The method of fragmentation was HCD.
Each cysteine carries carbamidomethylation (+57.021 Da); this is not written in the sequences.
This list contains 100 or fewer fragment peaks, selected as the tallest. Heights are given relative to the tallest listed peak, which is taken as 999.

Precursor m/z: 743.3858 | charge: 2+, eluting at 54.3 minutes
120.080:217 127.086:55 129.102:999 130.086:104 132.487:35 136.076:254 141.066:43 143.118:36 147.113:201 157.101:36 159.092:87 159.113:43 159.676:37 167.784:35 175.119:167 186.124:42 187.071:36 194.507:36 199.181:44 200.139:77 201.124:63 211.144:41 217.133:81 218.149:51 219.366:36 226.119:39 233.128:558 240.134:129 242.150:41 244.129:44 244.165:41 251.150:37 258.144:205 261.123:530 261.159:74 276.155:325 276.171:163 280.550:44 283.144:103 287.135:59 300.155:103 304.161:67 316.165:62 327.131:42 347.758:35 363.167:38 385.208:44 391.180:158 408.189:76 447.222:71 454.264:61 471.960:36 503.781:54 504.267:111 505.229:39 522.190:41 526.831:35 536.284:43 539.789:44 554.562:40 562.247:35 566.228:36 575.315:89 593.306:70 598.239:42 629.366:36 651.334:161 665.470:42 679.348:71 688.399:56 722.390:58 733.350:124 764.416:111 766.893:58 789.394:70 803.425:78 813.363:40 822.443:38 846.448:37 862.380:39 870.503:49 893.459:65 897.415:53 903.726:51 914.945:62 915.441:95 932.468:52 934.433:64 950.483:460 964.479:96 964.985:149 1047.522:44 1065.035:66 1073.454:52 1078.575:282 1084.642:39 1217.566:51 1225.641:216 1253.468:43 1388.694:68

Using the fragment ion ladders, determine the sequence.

The precursor's neutral mass is 1484.757 Da, given m/z 743.3858 and charge 2+.

Starting from water plus a proton (19.018), the y series reads from the C-terminus:
y1 147.113: +128.095 = K
y2 276.155: +129.042 = E
y3 391.180: +115.025 = D
y4 504.267: +113.087 = L/I
y5 651.334: +147.067 = F
y6 764.416: +113.082 = L/I
y7 893.459: +129.043 = E
y8 950.483: +57.024 = G
y9 1078.575: +128.092 = K
y10 1225.641: +147.066 = F
y11 1388.694: +163.053 = Y
What remains between the final y ion and the whole peptide (MH+)? 97.07 = P

b ions read from the N-terminal end; the starting point is a proton (1.007):
b2 261.123: +260.116 = maybe L/I + M(+15.99), or P + Y; order not shown
b3 408.189: +147.066 = F
b4 536.284: +128.095 = K
b5 593.306: +57.022 = G

The spectrum is assigned to PYFKGEIFLDEK, calculated mass 1484.755 Da. These steps cannot tell L from I.

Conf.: 0.99
Ion assignments: 120.080 -> imm. F, 129.102 -> y1-18, 130.086 -> y1-17, 136.076 -> imm. Y, 147.113 -> y1, 186.124 -> int KG, 187.071 -> int GE, 233.128 -> a2, 258.144 -> y2-18, 261.123 -> b2, 261.159 -> int IF, 276.155 -> y2, 276.171 -> int FK, 300.155 -> int GEI, 391.180 -> y3, 408.189 -> b3, 447.222 -> int GEIF, 504.267 -> y4, 505.229 -> int FLDE, 536.284 -> b4, 539.789 -> y9^2+, 593.306 -> b5, 651.334 -> y5, 764.416 -> y6, 893.459 -> y7, 932.468 -> y8-18, 950.483 -> y8, 964.479 -> b8-18, 1078.575 -> y9, 1225.641 -> y10, 1388.694 -> y11